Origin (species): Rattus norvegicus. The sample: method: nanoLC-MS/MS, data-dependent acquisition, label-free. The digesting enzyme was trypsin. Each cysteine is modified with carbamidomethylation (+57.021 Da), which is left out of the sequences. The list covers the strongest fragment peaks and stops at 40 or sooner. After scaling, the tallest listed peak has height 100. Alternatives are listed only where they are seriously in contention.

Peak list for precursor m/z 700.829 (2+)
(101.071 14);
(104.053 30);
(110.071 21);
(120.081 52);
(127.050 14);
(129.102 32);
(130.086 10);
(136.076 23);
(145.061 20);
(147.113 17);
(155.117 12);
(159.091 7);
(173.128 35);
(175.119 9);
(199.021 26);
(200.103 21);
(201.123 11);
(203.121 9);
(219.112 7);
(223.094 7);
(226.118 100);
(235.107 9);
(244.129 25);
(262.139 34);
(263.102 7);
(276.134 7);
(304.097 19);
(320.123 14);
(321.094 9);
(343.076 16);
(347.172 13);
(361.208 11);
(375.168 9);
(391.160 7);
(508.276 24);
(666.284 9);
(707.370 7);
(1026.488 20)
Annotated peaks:
mz,ion
147.113,y1 +K
262.139,y2 +D
361.208,y3 +V
508.276,y4 +F
707.370,y6 +AQ
1026.488,y9 +GDF
145.061,b1 +(+43.01)-T
244.129,b2 +V
375.168,b3 +M
129.102,y1-18
130.086,y1-17
226.118,b2-18
347.172,a3
200.103,int(AQ)
219.112,int(FA)
235.107,int(DF-28)
263.102,int(DF)
276.134,int(QF)
304.097,int(MGD)
320.123,int(GDF)
391.160,int(GDFA)
101.071,imm(Q)
104.053,imm(M)
120.081,imm(F)
ID: (+43.01)-TVMGDFAQFVDK - fairly confident
PTMs: carbamylation on the N-terminus | Theoretical neutral mass: 1399.6442 Da | Share of listed intensity explained: 71% | Bond coverage: 8 of 11 | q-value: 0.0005 | Species: Rattus norvegicus | Residues whose order the peaks leave open: G4-F6, A7-Q8